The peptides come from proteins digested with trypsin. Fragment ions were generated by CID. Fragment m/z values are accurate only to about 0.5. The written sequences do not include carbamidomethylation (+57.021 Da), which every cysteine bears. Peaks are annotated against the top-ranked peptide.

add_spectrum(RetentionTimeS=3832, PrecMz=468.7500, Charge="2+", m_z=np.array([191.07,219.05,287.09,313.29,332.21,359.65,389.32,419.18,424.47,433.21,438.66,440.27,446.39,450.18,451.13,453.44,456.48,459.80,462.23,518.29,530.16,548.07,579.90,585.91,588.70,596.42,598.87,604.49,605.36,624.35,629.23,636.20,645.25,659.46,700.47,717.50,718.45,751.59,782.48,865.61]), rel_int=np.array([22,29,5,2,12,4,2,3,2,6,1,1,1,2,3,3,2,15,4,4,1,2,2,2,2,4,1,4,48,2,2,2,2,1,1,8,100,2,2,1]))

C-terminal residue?
Lysine, symbol K.

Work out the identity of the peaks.
389.32 = y3 +YAK(+8.01); 518.29 = y4 +E; 605.36 = y5 +S; 718.45 = y6 +L; 359.65 = y6 2+; 433.21 = y7 2+ +F; 219.05 = b2 +AF; 332.21 = b3 +L; 419.18 = b4 +S; 191.07 = a2; 459.80 = parent-H2O 2+

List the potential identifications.
AFLSEYAK(+8.01)
Chance of being right: 0.99